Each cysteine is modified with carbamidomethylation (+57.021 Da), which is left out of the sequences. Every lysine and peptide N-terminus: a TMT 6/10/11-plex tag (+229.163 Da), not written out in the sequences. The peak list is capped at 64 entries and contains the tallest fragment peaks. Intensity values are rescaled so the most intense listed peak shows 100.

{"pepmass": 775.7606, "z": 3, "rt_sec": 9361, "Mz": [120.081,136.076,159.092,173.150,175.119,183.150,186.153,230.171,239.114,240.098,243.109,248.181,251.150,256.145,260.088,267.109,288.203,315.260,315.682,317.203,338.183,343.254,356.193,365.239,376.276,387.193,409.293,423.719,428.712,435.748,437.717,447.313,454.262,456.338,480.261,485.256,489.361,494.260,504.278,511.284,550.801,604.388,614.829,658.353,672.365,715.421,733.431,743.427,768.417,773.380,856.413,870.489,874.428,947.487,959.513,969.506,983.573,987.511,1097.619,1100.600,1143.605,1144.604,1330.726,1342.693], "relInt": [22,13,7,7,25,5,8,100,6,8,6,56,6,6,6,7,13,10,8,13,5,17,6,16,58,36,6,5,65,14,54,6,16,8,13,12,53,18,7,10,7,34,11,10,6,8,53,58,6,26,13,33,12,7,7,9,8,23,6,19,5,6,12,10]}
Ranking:
- SHGFDTLLQNLHEDLK	99%
Precursor mass error: +3.0 ppm
Bonds covered: 15 of 15
Source protein: Tumor necrosis factor alpha-induced protein 2 (TNFAIP2, Q03169)
Residues: 459-474
Precursor neutral mass: 2324.260 Da
Order taken from the database: none
Fragment annotation: imm(F) at 120.08; intact tag at 230.17; HE-CO internal at 239.11; QN internal at 243.11; LH internal at 251.15; b3++ at 256.15; HE internal at 267.11; b1 at 317.20; LQN internal at 356.19; y1 at 376.28; b5++ at 387.19; b6-H2O++ at 428.71; y5++ at 435.75; b6++ at 437.72; b2 at 454.26; b7-H2O++ at 485.26; y2 at 489.36; b7++ at 494.26; b3 at 511.28; b8++ at 550.80; y3 at 604.39; b9++ at 614.83; b4 at 658.35; y4-H2O at 715.42; y4 at 733.43; b5 at 773.38; b6-H2O at 856.41; y5 at 870.49; b6 at 874.43; a7 at 959.51; b7-H2O at 969.51; y6 at 983.57; b7 at 987.51; y7 at 1097.62; b8 at 1100.60; b10 at 1342.69

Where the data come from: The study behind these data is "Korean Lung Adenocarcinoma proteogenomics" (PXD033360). Source organism: Homo sapiens. Conditions of this sample: material: lung tissue; clinical group: never-smoker lung adenocarcinoma without EGFR or ALK alteration; extract: tryptic peptides, high-pH reversed-phase fraction, global proteome; fraction: 23. Proteins were digested with trypsin. Peptides were fragmented with HCD and the spectra were recorded on Q Exactive.